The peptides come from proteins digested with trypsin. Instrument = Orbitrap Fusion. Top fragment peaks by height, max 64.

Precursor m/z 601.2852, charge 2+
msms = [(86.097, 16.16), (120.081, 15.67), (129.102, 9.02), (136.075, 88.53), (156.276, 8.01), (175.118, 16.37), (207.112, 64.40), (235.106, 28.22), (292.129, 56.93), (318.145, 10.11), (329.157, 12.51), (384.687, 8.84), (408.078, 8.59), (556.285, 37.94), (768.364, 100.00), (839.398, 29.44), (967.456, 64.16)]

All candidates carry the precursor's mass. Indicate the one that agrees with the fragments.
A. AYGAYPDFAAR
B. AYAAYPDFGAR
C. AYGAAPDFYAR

Answer: C

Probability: 0.99
Annotation:
175.118  y1
556.285  y4
768.364  y6
384.687  y6++
839.398  y7
967.456  y9
235.106  b2
292.129  b3
207.112  a2
120.081  imm(F)
136.075  imm(Y)